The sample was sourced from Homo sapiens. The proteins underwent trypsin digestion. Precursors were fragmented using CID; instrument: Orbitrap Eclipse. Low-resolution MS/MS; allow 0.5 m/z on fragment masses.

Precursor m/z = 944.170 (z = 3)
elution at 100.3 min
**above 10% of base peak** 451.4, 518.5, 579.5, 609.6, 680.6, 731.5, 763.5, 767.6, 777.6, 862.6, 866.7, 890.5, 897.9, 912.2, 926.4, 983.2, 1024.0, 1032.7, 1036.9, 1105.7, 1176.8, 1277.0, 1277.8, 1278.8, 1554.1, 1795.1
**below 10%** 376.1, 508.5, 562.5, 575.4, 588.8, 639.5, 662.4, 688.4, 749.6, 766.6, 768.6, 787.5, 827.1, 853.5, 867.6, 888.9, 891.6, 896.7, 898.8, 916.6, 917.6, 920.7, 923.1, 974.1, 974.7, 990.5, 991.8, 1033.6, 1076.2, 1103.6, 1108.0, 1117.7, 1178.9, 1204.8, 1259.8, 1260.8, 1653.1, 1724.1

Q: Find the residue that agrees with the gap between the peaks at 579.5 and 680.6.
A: The peaks are 101.1 apart, matching threonine (T) with residue mass 101.0.

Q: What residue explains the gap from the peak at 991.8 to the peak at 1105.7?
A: The distance between the peaks is 113.9, which fits the residue mass of asparagine (N), 114.0.

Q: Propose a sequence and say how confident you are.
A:
1) (+304.21)-EETVVENATPDYAAGLVSTQK(+304.21) 0.99

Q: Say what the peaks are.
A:
- y1, 451.4
- y2-NH3, 562.5
- y2, 579.5
- y3, 680.6
- y4-H2O, 749.6
- b4, 763.5
- y4, 767.6
- y4 M+1, 768.6
- y12++, 777.6
- b12++, 827.1
- b13-H2O++, 853.5
- b5 or b13++, 862.6
- y5, 866.7
- y5 M+1, 867.6
- b14++, 897.9
- y15++, 920.7
- b15++, 926.4
- b16-H2O++, 974.1
- b16++, 983.2
- b6, 991.8
- b17++, 1032.7
- y7, 1036.9
- b18++, 1076.2
- b7, 1105.7
- b19-H2O++, 1117.7
- b8, 1176.8
- y9, 1178.9
- b9-H2O, 1259.8
- b9, 1277.8
- b9 M+1, 1278.8
- y12, 1554.1
- b13, 1724.1
- b14, 1795.1

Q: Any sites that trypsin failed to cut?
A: None.

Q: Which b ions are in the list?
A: b4, b6, b7, b8, b9, b12, b13, b14, b15, b16, b17 and b18.